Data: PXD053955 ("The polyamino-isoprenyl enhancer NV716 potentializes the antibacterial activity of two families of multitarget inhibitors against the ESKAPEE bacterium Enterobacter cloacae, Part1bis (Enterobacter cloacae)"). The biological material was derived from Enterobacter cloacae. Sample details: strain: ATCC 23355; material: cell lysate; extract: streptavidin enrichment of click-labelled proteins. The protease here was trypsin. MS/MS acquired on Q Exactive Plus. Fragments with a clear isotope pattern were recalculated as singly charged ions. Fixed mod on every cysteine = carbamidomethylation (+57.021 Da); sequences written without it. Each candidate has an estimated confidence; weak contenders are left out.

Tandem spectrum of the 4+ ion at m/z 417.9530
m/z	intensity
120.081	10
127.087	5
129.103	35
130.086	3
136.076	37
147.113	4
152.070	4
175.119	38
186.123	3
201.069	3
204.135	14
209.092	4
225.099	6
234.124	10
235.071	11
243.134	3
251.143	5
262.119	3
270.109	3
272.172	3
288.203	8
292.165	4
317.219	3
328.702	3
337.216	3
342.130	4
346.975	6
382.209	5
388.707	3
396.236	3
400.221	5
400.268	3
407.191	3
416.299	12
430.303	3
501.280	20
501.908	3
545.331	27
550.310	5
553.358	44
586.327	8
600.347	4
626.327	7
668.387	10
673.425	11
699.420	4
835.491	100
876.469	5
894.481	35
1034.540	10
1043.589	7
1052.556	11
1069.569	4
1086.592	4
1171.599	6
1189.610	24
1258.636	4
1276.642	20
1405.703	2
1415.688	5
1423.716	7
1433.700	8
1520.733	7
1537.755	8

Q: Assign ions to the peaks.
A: 175.119 = y1 +R; 288.203 = y2 +L; 416.299 = y3 +K; 553.358 = y4 +H; 668.387 = y5 +D; 894.481 = y7 +PE; 1052.556 = y9 +GT; 1189.610 = y10 +H; 1276.642 = y11 +S; 1423.716 = y12 +F; 1537.755 = y13 +N; 876.469 = y7-H2O; 1034.540 = y9-H2O; 1171.599 = y10-H2O; 1258.636 = y11-H2O; 1405.703 = y12-H2O; 1520.733 = y13-NH3; 342.130 = PED internal; 120.081 = imm F

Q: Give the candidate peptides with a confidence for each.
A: {"MNFSHGTPEDHKLR": "99%"}

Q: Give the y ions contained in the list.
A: y1, y2, y3, y4, y5, y7, y9, y10, y11, y12 and y13.

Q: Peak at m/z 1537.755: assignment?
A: m/z 1537.755 corresponds to y13, i.e. the last 13 residues (NFSHGTPEDHKLR), charge 1+.